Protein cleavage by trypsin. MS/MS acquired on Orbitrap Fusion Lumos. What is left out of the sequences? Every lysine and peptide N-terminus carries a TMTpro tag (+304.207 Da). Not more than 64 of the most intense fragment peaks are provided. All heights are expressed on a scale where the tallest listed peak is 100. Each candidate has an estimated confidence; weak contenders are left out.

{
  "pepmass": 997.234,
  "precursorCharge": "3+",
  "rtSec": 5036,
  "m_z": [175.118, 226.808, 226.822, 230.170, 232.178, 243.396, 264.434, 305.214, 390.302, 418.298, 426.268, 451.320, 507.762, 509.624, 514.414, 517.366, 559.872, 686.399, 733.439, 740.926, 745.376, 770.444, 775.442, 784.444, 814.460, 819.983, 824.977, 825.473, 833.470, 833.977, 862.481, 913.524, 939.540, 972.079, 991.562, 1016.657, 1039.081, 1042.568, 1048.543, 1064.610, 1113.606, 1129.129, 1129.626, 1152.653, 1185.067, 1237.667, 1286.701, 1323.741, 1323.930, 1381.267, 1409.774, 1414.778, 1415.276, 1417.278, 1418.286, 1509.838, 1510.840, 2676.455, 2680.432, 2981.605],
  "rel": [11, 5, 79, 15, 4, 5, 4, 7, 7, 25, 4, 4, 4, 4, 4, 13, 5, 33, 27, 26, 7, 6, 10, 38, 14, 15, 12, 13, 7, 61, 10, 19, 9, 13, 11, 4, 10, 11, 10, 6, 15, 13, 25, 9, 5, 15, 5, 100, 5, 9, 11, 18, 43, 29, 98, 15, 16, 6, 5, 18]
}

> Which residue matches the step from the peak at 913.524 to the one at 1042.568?
The observed gap, 129.044, agrees with the residue mass of glutamate (E), 129.043.

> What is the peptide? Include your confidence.
LVTDEGEKSVPLAEVQPGMLLR
P(correct): 99%

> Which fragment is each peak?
{"175.118": "y1", "305.214": "intact tag", "390.302": "a1", "418.298": "b1", "517.366": "b2", "686.399": "y6", "733.439": "b4", "740.926": "b8(2+)", "775.442": "b9-H2O(2+)", "784.444": "b9(2+)", "814.460": "y7", "824.977": "b10-H2O(2+)", "825.473": "b10-H2O(2+) isotope", "833.977": "b10(2+)", "862.481": "b5", "913.524": "y8", "991.562": "precursor-NH3(3+)", "1039.081": "b14(2+)", "1042.568": "y9", "1048.543": "b7", "1064.610": "y17(2+)", "1113.606": "y10", "1129.129": "y18(2+)", "1129.626": "y18(2+) isotope", "1152.653": "b16(2+)", "1286.701": "y21(2+)", "1323.741": "y12", "1509.838": "y14", "1510.840": "y14 isotope"}

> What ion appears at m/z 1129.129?
m/z 1129.129 = y18(2+); the last 18 residues (EGEKSVPLAEVQPGMLLR), charge 2+.

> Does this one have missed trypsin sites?
Yes: after K8 (1 in all).

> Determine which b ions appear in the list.
b1, b2, b4, b5, b7, b8, b9, b10, b14 and b16.

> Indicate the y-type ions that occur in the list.
y1, y6, y7, y8, y9, y10, y12, y14, y17, y18 and y21.